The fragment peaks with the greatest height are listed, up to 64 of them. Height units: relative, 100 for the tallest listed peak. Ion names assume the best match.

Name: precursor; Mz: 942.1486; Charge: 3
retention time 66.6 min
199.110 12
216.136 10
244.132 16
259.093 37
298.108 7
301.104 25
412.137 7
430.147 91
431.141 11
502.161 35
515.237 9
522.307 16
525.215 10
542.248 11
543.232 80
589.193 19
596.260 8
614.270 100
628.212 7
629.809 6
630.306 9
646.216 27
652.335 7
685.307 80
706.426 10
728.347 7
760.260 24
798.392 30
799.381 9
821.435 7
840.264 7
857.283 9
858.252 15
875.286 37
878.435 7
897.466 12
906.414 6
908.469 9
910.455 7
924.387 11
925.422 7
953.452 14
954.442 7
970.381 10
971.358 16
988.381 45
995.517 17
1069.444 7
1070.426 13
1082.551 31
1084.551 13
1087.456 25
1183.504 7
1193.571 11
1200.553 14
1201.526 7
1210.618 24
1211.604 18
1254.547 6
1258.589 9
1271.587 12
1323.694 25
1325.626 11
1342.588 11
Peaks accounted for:
522.307 y4
706.426 y6
908.469 y8
995.517 y9
1082.551 y10
1210.618 y11
1323.694 y12
244.132 b2
1084.551 b10
1193.571 y11-NH3
652.335 b6-H2O
953.452 b9-H2O
216.136 a2
Interpretation: (cam)-VSPETVDSVIM(ox)GNVLQSSSDAIYLAR
Assignment confidence: 0.35

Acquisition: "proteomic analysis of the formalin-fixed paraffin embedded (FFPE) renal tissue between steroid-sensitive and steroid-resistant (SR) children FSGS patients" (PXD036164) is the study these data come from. The sample was obtained from Homo sapiens. Sample details: material: kidney biopsy, formalin-fixed paraffin-embedded; clinical group: focal segmental glomerulosclerosis (children). The peptides result from digestion with trypsin. MS2 spectra: HCD, acquired on Q Exactive HF.